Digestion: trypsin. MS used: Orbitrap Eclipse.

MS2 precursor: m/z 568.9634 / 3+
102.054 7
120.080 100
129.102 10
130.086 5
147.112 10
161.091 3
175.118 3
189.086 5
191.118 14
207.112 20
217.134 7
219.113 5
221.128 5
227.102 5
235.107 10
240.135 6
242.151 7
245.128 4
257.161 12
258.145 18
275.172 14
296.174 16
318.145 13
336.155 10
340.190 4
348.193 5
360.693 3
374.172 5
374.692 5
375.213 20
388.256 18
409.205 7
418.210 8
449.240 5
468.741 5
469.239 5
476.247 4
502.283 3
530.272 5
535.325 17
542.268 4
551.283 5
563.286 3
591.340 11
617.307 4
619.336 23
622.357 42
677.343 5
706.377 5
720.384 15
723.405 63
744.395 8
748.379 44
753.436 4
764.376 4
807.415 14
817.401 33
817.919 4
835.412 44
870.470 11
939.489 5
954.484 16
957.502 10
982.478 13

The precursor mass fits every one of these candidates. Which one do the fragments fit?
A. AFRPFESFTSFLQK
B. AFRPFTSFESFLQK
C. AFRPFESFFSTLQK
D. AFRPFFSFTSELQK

Option A, AFRPFESFTSFLQK.

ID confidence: 99%
Peak assignments: [(147.11, "y1"), (275.17, "y2"), (388.26, "y3"), (535.33, "y4"), (622.36, "y5"), (723.41, "y6"), (870.47, "y7"), (957.50, "y8"), (617.31, "y10++"), (219.11, "b2"), (375.21, "b3"), (619.34, "b5"), (748.38, "b6"), (374.69, "b6++"), (835.41, "b7"), (418.21, "b7++"), (982.48, "b8"), (542.27, "b9++"), (129.10, "y1-H2O"), (130.09, "y1-NH3"), (257.16, "y2-H2O"), (258.15, "y2-NH3"), (706.38, "y6-NH3"), (939.49, "y8-H2O"), (817.40, "b7-H2O"), (409.21, "b7-H2O++"), (191.12, "a2"), (591.34, "a5"), (720.38, "a6"), (807.42, "a7"), (954.48, "a8"), (563.29, "parent-NH3+++"), (161.09, "internal-TS-CO"), (189.09, "internal-TS"), (207.11, "internal-SF-CO"), (217.13, "internal-PF-CO"), (235.11, "internal-SF"), (242.15, "internal-LQ"), (245.13, "internal-PF"), (318.15, "internal-SFT-H2O"), (336.16, "internal-SFT"), (348.19, "internal-SFL"), (374.17, "internal-PFE"), (449.24, "internal-TSFL"), (476.25, "internal-SFLQ"), (530.27, "internal-RPFE"), (102.05, "Imm-E"), (120.08, "Imm-F")]